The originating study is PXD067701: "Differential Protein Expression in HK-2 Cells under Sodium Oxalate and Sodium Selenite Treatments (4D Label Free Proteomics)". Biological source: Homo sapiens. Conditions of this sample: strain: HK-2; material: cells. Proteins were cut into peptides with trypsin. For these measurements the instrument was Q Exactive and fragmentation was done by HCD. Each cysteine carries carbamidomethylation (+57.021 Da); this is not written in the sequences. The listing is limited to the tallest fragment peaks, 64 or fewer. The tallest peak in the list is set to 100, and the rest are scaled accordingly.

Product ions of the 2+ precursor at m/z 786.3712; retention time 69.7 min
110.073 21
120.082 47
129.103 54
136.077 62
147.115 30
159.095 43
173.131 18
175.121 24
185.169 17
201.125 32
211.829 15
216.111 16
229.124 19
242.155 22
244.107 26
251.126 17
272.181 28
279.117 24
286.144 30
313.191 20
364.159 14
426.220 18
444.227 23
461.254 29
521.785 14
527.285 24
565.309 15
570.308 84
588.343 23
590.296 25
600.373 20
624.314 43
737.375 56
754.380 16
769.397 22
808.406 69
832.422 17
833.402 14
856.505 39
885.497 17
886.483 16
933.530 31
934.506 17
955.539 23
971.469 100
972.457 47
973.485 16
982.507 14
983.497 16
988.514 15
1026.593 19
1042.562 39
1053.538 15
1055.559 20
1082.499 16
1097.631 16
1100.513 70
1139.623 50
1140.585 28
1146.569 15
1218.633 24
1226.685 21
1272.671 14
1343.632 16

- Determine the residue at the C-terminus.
  Arginine [R].

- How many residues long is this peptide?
  Residue count: 14.

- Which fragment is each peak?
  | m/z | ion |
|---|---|
| 971.469 | y9 |
| 1100.513 | y10 |
| 808.406 | y8 |
| 136.077 | Y immonium |
| 737.375 | y7 |
| 120.082 | F immonium |
| 159.095 | W immonium |
| 201.125 | a2 |
| 286.144 | b3 |
| 461.254 | y5 |
| 590.296 | y6 |
| 175.121 | y1 |
| 444.227 | y5-NH3 |
| 229.124 | b2 |
| 1343.632 | y12 |
| 1082.499 | y10-H2O |

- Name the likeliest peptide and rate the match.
  LDGWEYAFEGTAGR (prob. 99%)

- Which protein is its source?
  Transmembrane 4 L6 family member 18 (TM4SF18, Q96CE8), residues 124 to 137.

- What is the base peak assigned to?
  For m/z 971.469, the assignment is y9: the last 9 residues (YAFEGTAGR), charge 1+.

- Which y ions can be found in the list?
  y1, y5, y6, y7, y8, y9, y10 and y12.